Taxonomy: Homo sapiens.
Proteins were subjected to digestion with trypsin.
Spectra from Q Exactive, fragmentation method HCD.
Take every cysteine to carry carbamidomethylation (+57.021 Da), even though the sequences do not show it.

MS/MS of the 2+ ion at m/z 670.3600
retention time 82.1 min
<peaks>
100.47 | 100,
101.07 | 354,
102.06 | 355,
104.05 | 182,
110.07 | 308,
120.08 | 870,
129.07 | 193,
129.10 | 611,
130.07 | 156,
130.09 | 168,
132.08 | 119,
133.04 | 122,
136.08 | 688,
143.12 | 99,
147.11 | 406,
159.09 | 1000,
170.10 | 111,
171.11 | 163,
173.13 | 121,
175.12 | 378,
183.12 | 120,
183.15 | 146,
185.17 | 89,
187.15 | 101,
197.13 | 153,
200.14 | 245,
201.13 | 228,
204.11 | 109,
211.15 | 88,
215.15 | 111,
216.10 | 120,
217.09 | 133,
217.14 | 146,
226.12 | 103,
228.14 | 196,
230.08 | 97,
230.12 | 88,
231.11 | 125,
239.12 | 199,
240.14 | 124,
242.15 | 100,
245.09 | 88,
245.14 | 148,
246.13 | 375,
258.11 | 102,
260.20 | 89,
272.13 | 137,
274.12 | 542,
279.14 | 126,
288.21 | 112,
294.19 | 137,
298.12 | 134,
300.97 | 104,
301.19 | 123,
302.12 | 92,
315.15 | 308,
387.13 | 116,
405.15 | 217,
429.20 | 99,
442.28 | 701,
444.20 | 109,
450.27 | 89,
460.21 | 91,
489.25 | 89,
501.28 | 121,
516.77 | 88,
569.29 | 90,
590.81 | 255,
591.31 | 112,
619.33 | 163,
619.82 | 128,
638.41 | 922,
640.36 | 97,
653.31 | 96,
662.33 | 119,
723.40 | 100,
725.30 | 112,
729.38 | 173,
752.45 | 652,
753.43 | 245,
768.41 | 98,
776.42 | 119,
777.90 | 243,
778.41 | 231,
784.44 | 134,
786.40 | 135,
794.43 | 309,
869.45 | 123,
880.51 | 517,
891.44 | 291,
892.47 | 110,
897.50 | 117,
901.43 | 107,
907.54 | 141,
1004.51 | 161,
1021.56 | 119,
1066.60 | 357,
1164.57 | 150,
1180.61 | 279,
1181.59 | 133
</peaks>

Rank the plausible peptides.
SWWQNPVPGLR (0.99)

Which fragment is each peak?
imm(Q) 101.07
imm(W) 159.09
y1 175.12
b2 274.12
y2 288.21
y4 442.28
b3 460.21
y6 638.41
y7 752.45
y8 880.51
y9 1066.60